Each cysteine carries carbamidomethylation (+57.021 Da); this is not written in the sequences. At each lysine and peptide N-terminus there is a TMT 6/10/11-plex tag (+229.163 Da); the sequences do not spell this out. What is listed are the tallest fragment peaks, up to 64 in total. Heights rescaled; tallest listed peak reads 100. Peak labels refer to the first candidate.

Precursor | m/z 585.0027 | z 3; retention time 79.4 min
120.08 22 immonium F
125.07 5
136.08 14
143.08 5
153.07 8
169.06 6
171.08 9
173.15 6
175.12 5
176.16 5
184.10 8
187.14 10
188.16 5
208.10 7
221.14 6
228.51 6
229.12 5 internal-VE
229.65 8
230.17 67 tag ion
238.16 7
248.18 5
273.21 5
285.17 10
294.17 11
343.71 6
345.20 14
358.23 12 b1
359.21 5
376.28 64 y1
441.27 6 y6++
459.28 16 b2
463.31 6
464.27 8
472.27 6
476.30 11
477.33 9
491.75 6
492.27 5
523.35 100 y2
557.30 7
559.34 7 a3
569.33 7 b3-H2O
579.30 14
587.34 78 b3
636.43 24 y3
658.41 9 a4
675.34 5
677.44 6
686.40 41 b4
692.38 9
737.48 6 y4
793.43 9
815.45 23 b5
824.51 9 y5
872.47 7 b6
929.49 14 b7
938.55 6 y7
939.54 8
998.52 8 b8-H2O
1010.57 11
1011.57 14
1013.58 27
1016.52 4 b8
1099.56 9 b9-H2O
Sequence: QTQVEGGSTLFK (very strong, 99%)
PTMs: only the fixed ones | Formula: C72[13C]8H131N17[15N]2O24 | Calculated monoisotopic mass: 1751.9823 Da | Mass error: +2.2 ppm | Matched intensity: 62% | Organism: Saccharomyces cerevisiae | Measured neutral mass: 1751.986 Da | Peptide ends: one end was not made by the enzyme | Order taken from the database: none

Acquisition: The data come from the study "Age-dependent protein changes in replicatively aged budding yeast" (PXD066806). The sample was prepared from Saccharomyces cerevisiae. Sample details: strain: BY4743 (diploid); material: isolated nuclei. Proteins were proteolysed with trypsin. Which instrument? Q Exactive.